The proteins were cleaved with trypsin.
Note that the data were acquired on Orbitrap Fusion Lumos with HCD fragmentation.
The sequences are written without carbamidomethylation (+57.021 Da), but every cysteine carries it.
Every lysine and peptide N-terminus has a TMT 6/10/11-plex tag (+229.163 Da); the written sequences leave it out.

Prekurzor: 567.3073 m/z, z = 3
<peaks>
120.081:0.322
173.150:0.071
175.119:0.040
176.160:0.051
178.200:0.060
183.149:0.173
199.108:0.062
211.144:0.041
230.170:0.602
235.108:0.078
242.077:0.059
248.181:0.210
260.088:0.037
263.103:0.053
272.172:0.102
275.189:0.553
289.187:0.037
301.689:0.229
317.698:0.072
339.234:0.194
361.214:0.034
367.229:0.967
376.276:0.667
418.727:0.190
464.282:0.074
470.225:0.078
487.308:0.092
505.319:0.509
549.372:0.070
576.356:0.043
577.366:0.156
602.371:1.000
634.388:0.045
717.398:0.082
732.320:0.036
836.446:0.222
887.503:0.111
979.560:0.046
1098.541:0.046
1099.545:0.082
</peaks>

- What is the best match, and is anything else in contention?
  HPIGSDFDPEK
Reliability: 99%

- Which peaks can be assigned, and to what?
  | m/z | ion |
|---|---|
| 376.28 | y1 |
| 505.32 | y2 |
| 602.37 | y3 |
| 301.69 | y3(2+) |
| 717.40 | y4 |
| 367.23 | b1 |
| 464.28 | b2 |
| 577.37 | b3 |
| 289.19 | b3(2+) |
| 634.39 | b4 |
| 317.70 | b4(2+) |
| 361.21 | b5(2+) |
| 836.45 | b6 |
| 418.73 | b6(2+) |
| 1098.54 | b8 |
| 487.31 | y2-18 |
| 339.23 | a1 |
| 549.37 | a3 |
| 183.15 | int PI-28 |
| 211.14 | int PI |
| 235.11 | int DF-28 |
| 242.08 | int GSD-18 |
| 260.09 | int GSD |
| 263.10 | int DF |
| 470.23 | int PIGSD |
| 120.08 | immonium F |
| 230.17 | cleaved tag |

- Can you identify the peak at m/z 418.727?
  The peak at m/z 418.727 is b6(2+): the first 6 residues (HPIGSD), charge 2+.

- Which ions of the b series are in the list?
  b1, b2, b3, b4, b5, b6 and b8.